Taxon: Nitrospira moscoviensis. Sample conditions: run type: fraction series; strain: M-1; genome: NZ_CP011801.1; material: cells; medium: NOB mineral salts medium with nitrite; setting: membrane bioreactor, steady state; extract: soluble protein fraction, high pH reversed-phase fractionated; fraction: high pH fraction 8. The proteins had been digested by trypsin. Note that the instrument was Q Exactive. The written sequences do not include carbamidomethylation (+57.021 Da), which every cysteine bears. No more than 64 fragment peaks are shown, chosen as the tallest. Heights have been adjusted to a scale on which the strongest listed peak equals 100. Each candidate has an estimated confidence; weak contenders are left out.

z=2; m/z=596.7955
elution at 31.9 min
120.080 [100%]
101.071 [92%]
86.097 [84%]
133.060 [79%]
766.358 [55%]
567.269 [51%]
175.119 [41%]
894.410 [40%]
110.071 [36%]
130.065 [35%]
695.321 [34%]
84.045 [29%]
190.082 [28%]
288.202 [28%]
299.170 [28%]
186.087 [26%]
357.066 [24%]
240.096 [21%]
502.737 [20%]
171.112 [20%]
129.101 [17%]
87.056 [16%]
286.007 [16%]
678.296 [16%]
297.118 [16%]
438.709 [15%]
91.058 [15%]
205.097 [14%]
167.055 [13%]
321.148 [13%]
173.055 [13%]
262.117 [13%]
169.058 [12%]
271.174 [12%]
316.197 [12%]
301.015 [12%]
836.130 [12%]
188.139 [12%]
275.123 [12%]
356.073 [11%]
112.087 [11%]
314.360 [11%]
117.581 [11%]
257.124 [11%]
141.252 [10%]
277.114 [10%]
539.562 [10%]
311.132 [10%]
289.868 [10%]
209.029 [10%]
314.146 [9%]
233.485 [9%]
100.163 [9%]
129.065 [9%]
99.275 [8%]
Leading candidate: LGQQAQGGFMR - 99%
Formula: C50H81N17O15S | Precursor error: -4.5 ppm | Share of listed intensity explained: 50% | Backbone bonds with an ion: 6 of 10 | Taxon: Nitrospira moscoviensis
Interpreted peaks: 120.080 -> immonium F, 101.071 -> immonium Q, 86.097 -> immonium L/I, 766.358 -> y7, 567.269 -> y5, 175.119 -> y1, 894.410 -> y8, 695.321 -> y6, 84.045 -> immonium Q-NH3, 299.170 -> b3, 171.112 -> b2, 678.296 -> y6-NH3, 262.117 -> int. GGF, 271.174 -> a3, 112.087 -> immonium R-NH3, 257.124 -> int. AQG, 314.146 -> int. GQQ